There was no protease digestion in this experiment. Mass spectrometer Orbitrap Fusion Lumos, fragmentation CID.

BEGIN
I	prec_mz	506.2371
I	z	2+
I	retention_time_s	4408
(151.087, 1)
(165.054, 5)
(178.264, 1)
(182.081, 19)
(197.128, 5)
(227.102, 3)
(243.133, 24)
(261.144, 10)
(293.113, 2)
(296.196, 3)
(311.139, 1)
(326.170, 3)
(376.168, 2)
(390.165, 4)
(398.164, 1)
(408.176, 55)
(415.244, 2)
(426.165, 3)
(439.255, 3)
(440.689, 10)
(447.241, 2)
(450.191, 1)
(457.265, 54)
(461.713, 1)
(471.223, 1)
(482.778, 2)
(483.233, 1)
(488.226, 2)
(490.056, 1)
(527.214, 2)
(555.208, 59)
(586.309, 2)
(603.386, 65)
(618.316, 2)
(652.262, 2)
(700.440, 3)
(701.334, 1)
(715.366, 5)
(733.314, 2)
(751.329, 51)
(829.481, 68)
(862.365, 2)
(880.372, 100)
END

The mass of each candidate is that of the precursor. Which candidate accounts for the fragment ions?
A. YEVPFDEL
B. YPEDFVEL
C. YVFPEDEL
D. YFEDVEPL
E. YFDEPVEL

E

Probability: 0.99
Fragment assignments: b7 880.372, b4 555.208, y4 457.265, b6 751.329, y2-H2O 243.133, y2 261.144, b3 426.165, y4-H2O 439.255, internal EP 227.102, internal EPV 326.170, b7-H2O 862.365, b6-H2O 733.314, y5 586.309, b5 652.262, a4 527.214, y6 701.334, b2 311.139
Likely also present: VPVPPLPEY, 2+, precursor 505.78. Ions: y1 182.081, b2 197.128, b3 296.196, y3 408.176, b6 603.386, y5 618.316, b7 700.440, y6 715.366, b8 829.481